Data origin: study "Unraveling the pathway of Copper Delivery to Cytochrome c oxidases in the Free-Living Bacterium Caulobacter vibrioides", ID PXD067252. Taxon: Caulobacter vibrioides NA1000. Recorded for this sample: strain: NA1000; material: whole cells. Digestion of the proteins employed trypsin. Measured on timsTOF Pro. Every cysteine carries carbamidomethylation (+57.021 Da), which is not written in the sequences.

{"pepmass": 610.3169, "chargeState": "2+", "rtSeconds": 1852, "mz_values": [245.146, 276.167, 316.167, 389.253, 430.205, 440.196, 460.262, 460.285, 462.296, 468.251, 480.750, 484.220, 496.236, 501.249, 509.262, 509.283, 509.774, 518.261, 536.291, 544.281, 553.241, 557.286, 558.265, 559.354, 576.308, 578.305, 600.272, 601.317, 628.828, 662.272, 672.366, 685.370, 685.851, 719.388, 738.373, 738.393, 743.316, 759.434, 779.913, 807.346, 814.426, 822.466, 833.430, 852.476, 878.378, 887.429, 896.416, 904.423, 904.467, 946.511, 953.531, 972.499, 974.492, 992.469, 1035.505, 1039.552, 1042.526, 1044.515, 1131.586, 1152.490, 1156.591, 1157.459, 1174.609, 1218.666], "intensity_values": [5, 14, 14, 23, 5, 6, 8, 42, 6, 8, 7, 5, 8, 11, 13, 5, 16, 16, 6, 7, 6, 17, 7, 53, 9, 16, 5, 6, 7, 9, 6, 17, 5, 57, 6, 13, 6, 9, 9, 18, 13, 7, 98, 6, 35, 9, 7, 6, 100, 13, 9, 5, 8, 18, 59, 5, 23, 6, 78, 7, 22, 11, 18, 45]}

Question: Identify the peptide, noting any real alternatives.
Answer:
1) ALMANCVAITR (firm)

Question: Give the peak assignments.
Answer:
m/z 276.167: y2
m/z 316.167: b3
m/z 389.253: y3
m/z 460.285: y4
m/z 484.220: b5-NH3
m/z 501.249: b5
m/z 518.261: y9(2+)
m/z 559.354: y5
m/z 601.317: parent-H2O(2+)
m/z 719.388: y6
m/z 743.316: b7-NH3
m/z 833.430: y7
m/z 887.429: y8-NH3
m/z 904.467: y8
m/z 1035.505: y9

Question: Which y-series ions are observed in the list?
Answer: y2, y3, y4, y5, y6, y7, y8 and y9.

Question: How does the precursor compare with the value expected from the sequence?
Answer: The m/z calculates to 610.3179, so the error is -1.7 ppm.

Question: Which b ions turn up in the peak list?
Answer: b3 and b5.